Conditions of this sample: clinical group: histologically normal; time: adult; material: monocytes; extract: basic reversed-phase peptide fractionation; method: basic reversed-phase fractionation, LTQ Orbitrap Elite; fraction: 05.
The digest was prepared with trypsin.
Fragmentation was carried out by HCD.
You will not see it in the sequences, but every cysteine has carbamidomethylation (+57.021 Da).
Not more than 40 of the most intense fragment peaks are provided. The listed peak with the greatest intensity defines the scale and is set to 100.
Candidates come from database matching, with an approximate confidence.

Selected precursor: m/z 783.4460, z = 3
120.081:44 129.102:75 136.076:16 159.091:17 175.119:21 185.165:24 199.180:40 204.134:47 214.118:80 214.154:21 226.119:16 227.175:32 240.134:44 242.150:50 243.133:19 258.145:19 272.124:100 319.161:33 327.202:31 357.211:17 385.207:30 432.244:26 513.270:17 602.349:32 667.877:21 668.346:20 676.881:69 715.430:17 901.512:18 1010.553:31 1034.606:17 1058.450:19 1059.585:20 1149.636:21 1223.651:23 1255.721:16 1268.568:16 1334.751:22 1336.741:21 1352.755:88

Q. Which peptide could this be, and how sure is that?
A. {"GDVIQIIEKPPVGTWLGLLN(deam)GK": "near certain"}

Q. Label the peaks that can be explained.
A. b_3 (272.124); y_13 (1352.755); y_1-H2O (129.102); y_13++ (676.881); int. IQ (242.150); y_2 (204.134); int. EK-H2O (240.134); int. II-CO (199.180); y_3 (319.161); int. II (227.175); y_6 (602.349); b_4 (385.207); y_4 (432.244); y_13-H2O (1334.751); y_13-H2O++ (667.877); int. IQ-CO (214.154); y_10 (1059.585); int. IE (243.133); int. EK (258.145); y_8 (901.512); a_4 (357.211); imm. W (159.091); y_7 (715.430); b_5 (513.270)

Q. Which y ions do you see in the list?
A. y2, y3, y4, y6, y7, y8, y10 and y13.

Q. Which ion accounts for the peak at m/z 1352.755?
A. m/z 1352.755 corresponds to y_13, i.e. the last 13 residues (PPVGTWLGLLNGK), charge 1+.

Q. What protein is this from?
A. SAM and SH3 domain-containing protein 3 (SASH3, O75995), residues 199 to 220.